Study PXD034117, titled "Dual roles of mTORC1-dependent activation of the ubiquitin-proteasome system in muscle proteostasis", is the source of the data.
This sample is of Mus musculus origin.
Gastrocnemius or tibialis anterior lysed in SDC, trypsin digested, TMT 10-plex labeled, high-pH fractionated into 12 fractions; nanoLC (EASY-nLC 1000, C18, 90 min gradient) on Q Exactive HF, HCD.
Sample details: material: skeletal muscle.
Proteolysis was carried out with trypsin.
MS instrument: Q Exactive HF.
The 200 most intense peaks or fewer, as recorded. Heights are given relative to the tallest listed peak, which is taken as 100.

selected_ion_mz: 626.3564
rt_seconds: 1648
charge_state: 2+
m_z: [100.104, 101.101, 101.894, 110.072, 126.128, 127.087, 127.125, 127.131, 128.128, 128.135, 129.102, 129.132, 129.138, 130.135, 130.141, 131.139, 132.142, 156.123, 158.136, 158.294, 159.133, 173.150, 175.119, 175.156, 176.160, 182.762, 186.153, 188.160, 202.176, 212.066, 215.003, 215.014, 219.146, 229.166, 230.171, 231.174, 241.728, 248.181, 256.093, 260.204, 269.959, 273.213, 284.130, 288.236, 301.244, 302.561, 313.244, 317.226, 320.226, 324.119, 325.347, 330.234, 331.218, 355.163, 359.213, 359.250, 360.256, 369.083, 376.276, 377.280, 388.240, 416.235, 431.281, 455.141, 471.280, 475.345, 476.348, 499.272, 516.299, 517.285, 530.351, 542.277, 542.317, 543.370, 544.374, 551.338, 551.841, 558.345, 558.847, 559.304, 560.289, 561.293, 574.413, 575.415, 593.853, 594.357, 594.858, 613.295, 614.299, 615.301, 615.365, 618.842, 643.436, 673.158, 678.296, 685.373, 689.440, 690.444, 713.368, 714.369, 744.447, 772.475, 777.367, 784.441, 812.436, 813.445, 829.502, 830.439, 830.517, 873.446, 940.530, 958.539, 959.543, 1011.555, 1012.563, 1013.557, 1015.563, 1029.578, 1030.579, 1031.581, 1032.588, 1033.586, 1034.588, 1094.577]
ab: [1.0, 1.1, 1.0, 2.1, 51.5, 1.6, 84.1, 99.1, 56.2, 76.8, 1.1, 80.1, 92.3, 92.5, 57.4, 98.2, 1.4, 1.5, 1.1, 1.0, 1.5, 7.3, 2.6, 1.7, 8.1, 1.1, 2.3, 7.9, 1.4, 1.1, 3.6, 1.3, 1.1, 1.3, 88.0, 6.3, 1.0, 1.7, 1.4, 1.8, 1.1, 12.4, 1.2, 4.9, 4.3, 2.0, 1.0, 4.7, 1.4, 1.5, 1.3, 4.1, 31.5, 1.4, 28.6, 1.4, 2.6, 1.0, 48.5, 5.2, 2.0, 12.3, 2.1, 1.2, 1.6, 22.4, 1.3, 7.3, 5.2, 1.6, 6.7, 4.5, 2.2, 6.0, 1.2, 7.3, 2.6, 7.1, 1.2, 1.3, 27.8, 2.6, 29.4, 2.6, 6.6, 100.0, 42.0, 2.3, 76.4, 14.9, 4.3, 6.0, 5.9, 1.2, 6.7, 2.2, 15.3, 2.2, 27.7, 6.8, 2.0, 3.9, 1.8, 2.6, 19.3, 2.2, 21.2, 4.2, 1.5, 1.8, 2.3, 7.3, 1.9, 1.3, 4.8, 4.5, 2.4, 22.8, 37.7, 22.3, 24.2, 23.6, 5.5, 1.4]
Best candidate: (tmt)-EGM(ox)DVVK(tmt) (99%)
Mass error: +2.9 ppm
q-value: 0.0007
Protein: Peptidyl-prolyl cis-trans isomerase F, mitochondrial (Ppif, Q99KR7)
Residues: 175-181
Taxon: Mus musculus
Order not shown by the fragments: none
Peak assignments:
| m/z | ion |
|---|---|
| 126.128 | tag reporter |
| 127.125 | tag reporter |
| 127.131 | tag reporter |
| 128.128 | tag reporter |
| 128.135 | tag reporter |
| 129.132 | tag reporter |
| 129.138 | tag reporter |
| 130.135 | tag reporter |
| 130.141 | tag reporter |
| 131.139 | tag reporter |
| 132.142 | tag reporter+i |
| 230.171 | tag ion |
| 231.174 | tag ion+i |
| 331.218 | a1 |
| 359.213 | b1 |
| 359.250 | y1-17 |
| 376.276 | y1 |
| 377.280 | y1+i |
| 388.240 | a2 |
| 416.235 | b2 |
| 475.345 | y2 |
| 476.348 | y2+i |
| 499.272 | b3-64 |
| 574.413 | y3 |
| 575.415 | y3+i |
| 594.357 | parent-64(2+) |
| 594.858 | parent-64(2+)+i |
| 614.299 | b4-64 |
| 615.301 | b4-64+i |
| 678.296 | b4 |
| 689.440 | y4 |
| 690.444 | y4+i |
| 713.368 | b5-64 |
| 714.369 | b5-64+i |
| 772.475 | y5-64 |
| 777.367 | b5 |
| 812.436 | b6-64 |
| 813.445 | b6-64+i |
| 829.502 | y6-64 |